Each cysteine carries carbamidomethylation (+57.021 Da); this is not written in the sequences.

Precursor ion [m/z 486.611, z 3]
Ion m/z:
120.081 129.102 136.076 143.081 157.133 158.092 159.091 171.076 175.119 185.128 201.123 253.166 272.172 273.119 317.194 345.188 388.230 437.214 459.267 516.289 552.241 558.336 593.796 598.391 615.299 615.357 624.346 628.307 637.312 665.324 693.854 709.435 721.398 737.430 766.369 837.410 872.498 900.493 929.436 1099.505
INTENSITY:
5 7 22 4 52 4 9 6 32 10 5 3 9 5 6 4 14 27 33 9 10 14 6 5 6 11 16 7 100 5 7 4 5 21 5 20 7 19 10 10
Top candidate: RPQLELYVAAAAR
Match probability: 99%
Could also be: none in contention
Elemental formula: C65H108N20O18
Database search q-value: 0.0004
Precursor neutral mass: 1456.811 Da
Order taken from the database: R1-E5
Peaks accounted for:
- y5, 459.267
- y1, 175.119
- Y immonium, 136.076
- b6, 737.430
- b7, 900.493
- b5, 624.346
- y6, 558.336
- y4, 388.230
- a7, 872.498
- y3, 317.194
- y7, 721.398
- a6, 709.435
- y1-NH3, 158.092
Probably co-isolated: AISTRYTLDFDR [z=3] - b2 185.128, y3 437.214, y4 552.241, y5 665.324, y6 766.369, y7 929.436

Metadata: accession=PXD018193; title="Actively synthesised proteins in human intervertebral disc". The sample was prepared from Homo sapiens. The sample: material: annulus fibrosus; treatment: ex vivo explant culture with heavy arginine and lysine in hypoxia (1% oxygen); time: 7 days; medium: arginine- and lysine-free alpha-MEM with 10% dialysed FBS, Arg6 and Lys4. Digestion: trypsin. Mass spectrometer Orbitrap Fusion Lumos, fragmentation HCD.